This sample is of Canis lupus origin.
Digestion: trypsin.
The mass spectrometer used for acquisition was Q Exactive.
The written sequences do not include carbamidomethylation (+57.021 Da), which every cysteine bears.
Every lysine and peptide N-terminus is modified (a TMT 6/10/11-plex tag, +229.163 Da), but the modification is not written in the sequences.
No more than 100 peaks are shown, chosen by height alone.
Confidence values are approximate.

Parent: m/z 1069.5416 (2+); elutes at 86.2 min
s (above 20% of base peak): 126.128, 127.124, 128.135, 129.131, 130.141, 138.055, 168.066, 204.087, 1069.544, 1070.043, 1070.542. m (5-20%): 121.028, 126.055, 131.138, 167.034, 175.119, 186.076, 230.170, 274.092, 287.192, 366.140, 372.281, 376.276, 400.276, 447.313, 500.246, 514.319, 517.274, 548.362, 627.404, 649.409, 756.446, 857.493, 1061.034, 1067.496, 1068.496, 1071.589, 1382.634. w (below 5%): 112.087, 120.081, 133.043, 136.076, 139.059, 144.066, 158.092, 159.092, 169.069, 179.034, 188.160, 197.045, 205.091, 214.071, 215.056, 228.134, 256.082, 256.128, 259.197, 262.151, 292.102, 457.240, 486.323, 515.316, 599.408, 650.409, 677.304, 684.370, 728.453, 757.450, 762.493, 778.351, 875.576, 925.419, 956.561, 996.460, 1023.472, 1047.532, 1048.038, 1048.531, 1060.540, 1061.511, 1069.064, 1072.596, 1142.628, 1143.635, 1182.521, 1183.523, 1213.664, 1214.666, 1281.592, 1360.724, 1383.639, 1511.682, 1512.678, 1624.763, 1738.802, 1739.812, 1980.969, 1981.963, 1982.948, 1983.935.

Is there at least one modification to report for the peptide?
None to report.

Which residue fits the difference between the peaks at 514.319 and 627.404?
The spacing comes out at 113.085. That corresponds to leucine or isoleucine (L/I), residue mass 113.084.

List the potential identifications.
GINLETVDAAFTCPGTSR
Conf.: very strong, 99%

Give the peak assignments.
1069.54: precursor^2
1070.04: precursor^2 M+1
128.14: reporter ion
126.13: reporter ion
1070.54: precursor^2 M+2
127.12: reporter ion
130.14: reporter ion
129.13: reporter ion
230.17: tag ion
1067.50: y10
131.14: reporter ion
287.19: b1
514.32: b3
1071.59: b8
756.45: b5
400.28: b2
372.28: a2
517.27: y5
175.12: y1
1061.03: precursor-17^2
1068.50: y10 M+1
500.25: y5-17
627.40: b4
1382.63: y13
857.49: b6
599.41: a4
1060.54: precursor-18^2
1182.52: y11
1072.60: b8 M+1
1511.68: y14
1213.66: b10
1738.80: y16
1142.63: b9
1383.64: y13 M+1
996.46: y9
956.56: b7
1281.59: y12
677.30: y6
1624.76: y15
120.08: immonium F
728.45: a5
1512.68: y14 M+1
1183.52: y11 M+1
259.20: a1
757.45: b5 M+1
1739.81: y16 M+1
925.42: y8
778.35: y7
486.32: a3
112.09: immonium R-17
1360.72: b11
256.13: int(PGT)
262.15: y2
133.04: immonium C(cam)
1143.64: b9 M+1
1214.67: b10 M+1
158.09: y1-17